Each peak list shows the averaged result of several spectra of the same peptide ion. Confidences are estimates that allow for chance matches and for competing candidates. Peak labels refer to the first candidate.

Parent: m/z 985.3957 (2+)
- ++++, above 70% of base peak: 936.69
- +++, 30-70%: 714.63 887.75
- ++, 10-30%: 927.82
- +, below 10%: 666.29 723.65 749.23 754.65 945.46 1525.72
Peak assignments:
y12-H3PO4++ or y11++	714.63
p-H3PO4++	936.69
y12	1525.72
Likeliest peptide: NYS[Phospho]PPNFSNES[Phospho]IERR
Estimated confidence: doubtful, 25%
Close rivals: NYS[Phospho]PPNFS[Phospho]NESIERR - doubtful, 15%; NY[Phospho]SPPNFSNES[Phospho]IERR - doubtful, 5%
Positional isomers that this scan does not fully resolve.

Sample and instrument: Sample from Plasmodium falciparum. Method used for fragmentation: CID. Fragment tolerance: 0.5 m/z.